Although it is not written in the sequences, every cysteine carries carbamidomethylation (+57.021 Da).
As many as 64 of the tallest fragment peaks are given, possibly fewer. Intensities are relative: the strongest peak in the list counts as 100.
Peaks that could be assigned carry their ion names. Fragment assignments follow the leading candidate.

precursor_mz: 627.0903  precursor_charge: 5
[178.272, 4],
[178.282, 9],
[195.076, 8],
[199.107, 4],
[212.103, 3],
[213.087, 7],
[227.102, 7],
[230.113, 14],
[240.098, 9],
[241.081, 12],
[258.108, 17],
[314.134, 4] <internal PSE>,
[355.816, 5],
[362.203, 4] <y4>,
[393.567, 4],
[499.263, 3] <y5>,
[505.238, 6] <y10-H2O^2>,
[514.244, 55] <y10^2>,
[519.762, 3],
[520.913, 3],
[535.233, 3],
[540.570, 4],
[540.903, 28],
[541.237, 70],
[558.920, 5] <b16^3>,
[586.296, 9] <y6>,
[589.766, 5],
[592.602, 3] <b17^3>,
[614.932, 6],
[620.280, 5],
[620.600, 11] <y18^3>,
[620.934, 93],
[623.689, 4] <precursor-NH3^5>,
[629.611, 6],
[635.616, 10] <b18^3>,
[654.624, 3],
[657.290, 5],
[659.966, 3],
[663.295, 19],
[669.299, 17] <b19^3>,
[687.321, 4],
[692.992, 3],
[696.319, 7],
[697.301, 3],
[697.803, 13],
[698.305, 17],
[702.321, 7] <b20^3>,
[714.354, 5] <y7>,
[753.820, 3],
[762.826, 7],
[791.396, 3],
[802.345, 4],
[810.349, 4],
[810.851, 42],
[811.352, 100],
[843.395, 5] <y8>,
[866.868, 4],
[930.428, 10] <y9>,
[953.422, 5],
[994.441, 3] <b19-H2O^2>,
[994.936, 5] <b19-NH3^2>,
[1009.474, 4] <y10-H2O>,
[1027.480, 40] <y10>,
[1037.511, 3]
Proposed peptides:
1. GRGQRGNTESKTDGDDTETVPSEQSHASGK: 0.90
Elemental formula: C122H199N43O54 | Calculated monoisotopic mass: 3130.4148 Da | Share of listed intensity explained: 26% | Source protein: Ribosome quality control complex subunit TCF25 (TCF25, Q9BQ70) | Taxon: Homo sapiens | Observed mass: 3130.415 Da | Residues whose order the peaks leave open: G1-T12, D13-D16, A27-K30

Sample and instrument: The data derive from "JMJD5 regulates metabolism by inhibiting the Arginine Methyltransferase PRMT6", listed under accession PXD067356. Organisms in this study: Homo sapiens and Mus musculus. Sample details: genotype: JMJD5 wild type. Protein cleavage by trypsin. Recorded with HCD fragmentation (instrument: Orbitrap Fusion Lumos).